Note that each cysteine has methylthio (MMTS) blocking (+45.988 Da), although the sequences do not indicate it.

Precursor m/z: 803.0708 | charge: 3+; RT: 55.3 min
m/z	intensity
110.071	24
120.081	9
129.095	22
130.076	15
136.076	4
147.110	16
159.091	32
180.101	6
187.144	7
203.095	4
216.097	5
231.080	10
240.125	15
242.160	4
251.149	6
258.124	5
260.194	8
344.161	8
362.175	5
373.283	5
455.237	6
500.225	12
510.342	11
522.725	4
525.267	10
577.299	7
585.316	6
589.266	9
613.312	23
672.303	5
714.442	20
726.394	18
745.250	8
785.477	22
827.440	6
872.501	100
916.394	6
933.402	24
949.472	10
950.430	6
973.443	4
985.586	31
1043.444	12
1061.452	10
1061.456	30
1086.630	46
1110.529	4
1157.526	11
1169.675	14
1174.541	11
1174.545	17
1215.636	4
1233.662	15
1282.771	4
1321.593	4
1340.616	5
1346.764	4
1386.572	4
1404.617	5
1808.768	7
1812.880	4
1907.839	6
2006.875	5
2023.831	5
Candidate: (-17.03)-QKTTM(+15.99)TNEQLM(+15.99)TISAGFHLLK (99%)
Elemental formula: C104H171N27O34S2
Precursor error: -0.7 ppm
Backbone bonds with an ion: 13 of 20
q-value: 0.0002
Explained peaks:
- 147.110: y1
- 260.194: y2
- 373.283: y3
- 187.144: y3(2+)
- 510.342: y4
- 714.442: y6
- 785.477: y7
- 872.501: y8
- 985.586: y9
- 1086.630: y10
- 1233.662: y11
- 1346.764: y12
- 589.266: b5
- 933.402: b8
- 1061.456: b9
- 1174.541: b10
- 1321.593: b11
- 1169.675: y11-64
- 525.267: b5-64
- 672.303: b6-18
- 1043.444: b9-18
- 522.725: b9-17(2+)
- 1157.526: b10-17
- 1404.617: b12-18
- 216.097: int(TN)
- 251.149: int(HL)
- 362.175: int(LM(+15.99)T)
- 110.071: H immonium
- 120.081: F immonium

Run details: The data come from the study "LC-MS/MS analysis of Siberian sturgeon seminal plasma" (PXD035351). The biological material was derived from Acipenser baerii. Conditions of this sample: material: seminal plasma; treatment: LH-RH injection. The sample was digested using trypsin. MS used: Orbitrap Exploris 480.